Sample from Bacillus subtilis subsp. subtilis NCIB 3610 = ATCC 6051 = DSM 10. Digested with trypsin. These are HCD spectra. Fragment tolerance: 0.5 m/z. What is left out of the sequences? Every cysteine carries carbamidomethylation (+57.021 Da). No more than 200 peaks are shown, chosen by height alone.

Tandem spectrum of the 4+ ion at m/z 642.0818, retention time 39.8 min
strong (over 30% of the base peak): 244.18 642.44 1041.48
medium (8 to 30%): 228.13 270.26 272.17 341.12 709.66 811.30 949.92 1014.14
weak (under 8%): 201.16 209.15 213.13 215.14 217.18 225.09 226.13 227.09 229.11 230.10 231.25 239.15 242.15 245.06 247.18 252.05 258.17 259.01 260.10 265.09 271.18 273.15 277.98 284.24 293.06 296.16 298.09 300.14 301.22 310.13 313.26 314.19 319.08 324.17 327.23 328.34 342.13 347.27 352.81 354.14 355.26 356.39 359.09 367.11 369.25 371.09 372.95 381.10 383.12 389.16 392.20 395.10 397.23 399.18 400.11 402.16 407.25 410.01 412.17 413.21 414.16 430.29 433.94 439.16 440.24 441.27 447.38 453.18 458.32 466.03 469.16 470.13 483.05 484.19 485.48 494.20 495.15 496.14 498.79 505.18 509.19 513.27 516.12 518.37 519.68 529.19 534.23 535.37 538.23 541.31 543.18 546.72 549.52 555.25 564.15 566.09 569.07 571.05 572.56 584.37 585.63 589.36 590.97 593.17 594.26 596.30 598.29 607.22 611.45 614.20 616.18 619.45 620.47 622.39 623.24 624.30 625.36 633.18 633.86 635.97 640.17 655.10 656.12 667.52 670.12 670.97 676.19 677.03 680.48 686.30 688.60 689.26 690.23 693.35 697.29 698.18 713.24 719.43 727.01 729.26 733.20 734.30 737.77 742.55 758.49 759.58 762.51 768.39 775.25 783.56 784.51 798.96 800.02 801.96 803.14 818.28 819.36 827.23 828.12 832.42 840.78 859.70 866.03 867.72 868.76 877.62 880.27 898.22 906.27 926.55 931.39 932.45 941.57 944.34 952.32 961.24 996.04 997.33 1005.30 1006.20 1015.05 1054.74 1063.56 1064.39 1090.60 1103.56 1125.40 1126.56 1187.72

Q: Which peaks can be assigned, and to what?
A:
319.08  y3
518.37  y5
328.34  y6++
811.30  y14++
541.31  y14+++
867.72  y15++
949.92  y16++
1014.14  y17++
1063.56  y18++
709.66  y18+++
742.55  y19+++
228.13  b3
341.12  b4
440.24  b5
201.16  y2-NH3
313.26  a4

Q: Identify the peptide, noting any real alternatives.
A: AVGLVVEYNPFHNGHLYHAQTAK (99%)

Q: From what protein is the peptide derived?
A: tRNA(Met) cytidine acetate ligase (tmcAL, O34513), residues 3 to 25.